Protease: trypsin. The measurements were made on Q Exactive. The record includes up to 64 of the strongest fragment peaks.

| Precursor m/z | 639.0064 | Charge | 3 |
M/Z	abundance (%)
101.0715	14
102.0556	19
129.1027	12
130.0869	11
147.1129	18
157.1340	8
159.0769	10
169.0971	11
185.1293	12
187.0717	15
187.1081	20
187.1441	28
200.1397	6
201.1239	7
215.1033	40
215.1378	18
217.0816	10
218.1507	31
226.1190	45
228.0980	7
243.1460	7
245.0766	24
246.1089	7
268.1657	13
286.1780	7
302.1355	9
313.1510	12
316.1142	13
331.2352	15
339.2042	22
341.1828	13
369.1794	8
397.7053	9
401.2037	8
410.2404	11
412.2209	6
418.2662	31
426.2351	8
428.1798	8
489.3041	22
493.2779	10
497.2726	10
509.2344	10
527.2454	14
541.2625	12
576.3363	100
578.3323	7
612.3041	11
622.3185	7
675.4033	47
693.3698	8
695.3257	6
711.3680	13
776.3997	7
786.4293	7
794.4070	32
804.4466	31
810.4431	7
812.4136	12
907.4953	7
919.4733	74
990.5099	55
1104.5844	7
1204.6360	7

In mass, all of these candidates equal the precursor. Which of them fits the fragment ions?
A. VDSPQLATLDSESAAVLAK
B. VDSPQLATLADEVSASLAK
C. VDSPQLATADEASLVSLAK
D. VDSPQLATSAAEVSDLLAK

B; VDSPQLATLADEVSASLAK. Number of matched b and y ions: 10 for A, 16 for B, 10 for C and 9 for D.

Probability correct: 99%
Fragment ions:
101.0715: Q immonium
102.0556: E immonium
129.1027: y1-H2O
130.0869: y1-NH3
147.1129: y1
157.1340: int. LA-CO
159.0769: int. SA
185.1293: int. LA
187.0717: int. AD
187.1081: a2
187.1441: int. TL-CO
200.1397: y2-H2O
201.1239: y2-NH3
215.1033: b2
215.1378: int. TL
217.0816: int. DE-CO
218.1507: y2
226.1190: int. PQ
228.0980: int. SAS-H2O
245.0766: int. DE
246.1089: int. SAS
268.1657: int. LAT-H2O
286.1780: int. LAT
302.1355: b3
313.1510: int. SPQ
316.1142: int. ADE
331.2352: y3
339.2042: int. PQL
401.2037: int. TLAD
410.2404: int. PQLA
418.2662: y4
426.2351: int. SPQL
428.1798: int. DSPQ
489.3041: y5
509.2344: b5-H2O
527.2454: b5
576.3363: y6
622.3185: b6-H2O
675.4033: y7
711.3680: b7
786.4293: y8-H2O
794.4070: b8-H2O
804.4466: y8
812.4136: b8
907.4953: b9-H2O
919.4733: y9
990.5099: y10
1204.6360: y12